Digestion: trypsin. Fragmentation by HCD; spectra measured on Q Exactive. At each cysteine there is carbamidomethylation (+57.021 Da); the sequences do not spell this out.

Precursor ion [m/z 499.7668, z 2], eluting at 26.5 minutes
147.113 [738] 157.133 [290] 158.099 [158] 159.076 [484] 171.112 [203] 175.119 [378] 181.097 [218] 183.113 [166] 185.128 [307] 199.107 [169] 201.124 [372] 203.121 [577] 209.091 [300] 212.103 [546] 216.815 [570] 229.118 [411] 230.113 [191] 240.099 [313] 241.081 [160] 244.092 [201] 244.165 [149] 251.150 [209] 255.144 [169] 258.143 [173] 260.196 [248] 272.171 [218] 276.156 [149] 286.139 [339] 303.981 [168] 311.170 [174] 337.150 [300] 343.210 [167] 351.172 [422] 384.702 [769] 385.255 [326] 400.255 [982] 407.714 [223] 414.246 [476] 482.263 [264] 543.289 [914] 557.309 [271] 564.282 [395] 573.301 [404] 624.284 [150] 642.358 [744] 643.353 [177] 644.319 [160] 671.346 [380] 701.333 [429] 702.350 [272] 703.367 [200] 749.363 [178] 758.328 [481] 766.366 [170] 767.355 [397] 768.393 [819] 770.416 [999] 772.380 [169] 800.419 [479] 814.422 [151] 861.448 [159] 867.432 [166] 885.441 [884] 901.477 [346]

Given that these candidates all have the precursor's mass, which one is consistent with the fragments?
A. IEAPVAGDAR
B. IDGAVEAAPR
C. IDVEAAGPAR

Result: B, IDGAVEAAPR.

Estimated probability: 99%
Fragment assignments: 175.119 is y1 | 272.171 is y2 | 343.210 is y3 | 414.246 is y4 | 543.289 is y5 | 642.358 is y6 | 770.416 is y8 | 885.441 is y9 | 229.118 is b2 | 286.139 is b3 | 255.144 is y2-NH3 | 867.432 is y9-H2O | 201.124 is a2 | 258.143 is a3 | 244.092 is internal DGA